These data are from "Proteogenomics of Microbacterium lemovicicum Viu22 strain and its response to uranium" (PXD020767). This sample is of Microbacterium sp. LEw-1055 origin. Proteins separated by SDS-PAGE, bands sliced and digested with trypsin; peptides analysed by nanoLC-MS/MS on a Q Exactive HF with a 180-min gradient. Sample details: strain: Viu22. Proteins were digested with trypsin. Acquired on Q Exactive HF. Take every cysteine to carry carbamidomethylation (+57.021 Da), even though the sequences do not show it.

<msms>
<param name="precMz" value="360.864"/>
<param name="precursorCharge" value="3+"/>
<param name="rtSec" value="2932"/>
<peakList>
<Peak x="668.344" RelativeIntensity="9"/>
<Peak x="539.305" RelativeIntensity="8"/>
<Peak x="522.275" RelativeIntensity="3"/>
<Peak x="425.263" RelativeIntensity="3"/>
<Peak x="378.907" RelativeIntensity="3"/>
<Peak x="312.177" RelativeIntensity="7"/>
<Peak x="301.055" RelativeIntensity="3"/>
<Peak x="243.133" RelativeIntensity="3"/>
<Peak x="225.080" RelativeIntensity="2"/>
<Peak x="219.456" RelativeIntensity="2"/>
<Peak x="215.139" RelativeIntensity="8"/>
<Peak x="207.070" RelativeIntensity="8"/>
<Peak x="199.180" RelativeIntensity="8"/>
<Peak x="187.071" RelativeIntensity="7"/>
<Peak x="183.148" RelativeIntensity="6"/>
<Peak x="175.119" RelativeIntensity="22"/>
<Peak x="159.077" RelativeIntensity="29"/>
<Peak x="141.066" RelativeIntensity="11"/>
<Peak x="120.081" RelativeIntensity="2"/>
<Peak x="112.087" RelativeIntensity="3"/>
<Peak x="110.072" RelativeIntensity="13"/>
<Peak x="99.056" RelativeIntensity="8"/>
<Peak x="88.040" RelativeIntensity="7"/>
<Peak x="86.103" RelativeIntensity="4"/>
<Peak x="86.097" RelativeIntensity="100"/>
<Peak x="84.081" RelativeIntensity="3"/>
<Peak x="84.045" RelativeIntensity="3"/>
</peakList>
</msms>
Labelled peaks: 84.045 -> immonium E-H2O; 86.097 -> immonium L/I; 88.040 -> a1; 110.072 -> immonium H; 112.087 -> immonium R-NH3; 159.077 -> a2; 175.119 -> y1; 187.071 -> b2; 215.139 -> int(LE-CO); 243.133 -> int(LE); 312.177 -> y2; 425.263 -> y3; 522.275 -> y4-NH3; 539.305 -> y4; 668.344 -> y5
Interpretation: DALLENLHR (confidence 0.99)
Elemental formula: C46H77N15O15 | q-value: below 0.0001 | Measured neutral mass: 1079.570 Da | Stretches of unproven order: D1-A2